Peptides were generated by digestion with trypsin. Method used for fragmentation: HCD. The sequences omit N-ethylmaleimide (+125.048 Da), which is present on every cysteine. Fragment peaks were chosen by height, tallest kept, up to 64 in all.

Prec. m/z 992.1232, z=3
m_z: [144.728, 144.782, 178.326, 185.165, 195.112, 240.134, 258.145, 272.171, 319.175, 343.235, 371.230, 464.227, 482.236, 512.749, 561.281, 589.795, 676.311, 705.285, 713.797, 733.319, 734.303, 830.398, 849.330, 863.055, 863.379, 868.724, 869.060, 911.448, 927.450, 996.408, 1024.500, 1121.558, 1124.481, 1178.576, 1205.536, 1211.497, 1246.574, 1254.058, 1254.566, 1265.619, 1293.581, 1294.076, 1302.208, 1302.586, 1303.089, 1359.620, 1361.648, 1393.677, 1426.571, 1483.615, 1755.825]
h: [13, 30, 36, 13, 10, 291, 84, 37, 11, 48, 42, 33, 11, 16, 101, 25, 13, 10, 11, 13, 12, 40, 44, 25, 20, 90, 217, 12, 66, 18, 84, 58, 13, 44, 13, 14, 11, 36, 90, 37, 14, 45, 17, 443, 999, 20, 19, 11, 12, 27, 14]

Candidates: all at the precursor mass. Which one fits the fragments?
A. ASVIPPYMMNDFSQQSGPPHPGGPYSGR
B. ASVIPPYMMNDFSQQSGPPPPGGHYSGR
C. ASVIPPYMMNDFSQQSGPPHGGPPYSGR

Choice B (ASVIPPYMMNDFSQQSGPPPPGGHYSGR). Matched b and y ions stand at 18 for A, 20 for B and 18 for C.

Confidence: almost certain
Ion assignments: y3 = 319.175; y4 = 482.236; y6 = 676.311; y8 = 830.398; y9 = 927.450; y9^2 = 464.227; y10 = 1024.500; y10^2 = 512.749; y11 = 1121.558; y11^2 = 561.281; y12 = 1178.576; y12^2 = 589.795; y13 = 1265.619; y14 = 1393.677; y17 = 1755.825; y22^2 = 1205.536; y23^2 = 1254.058; y24^2 = 1302.586; b3 = 258.145; b4 = 371.230; y24-H2O^2 = 1293.581; y24-NH3^2 = 1294.076; b3-H2O = 240.134; a4 = 343.235; PP internal = 195.112; PPYMMN internal = 734.303; y23^2 13C = 1254.566; y24^2 13C = 1303.089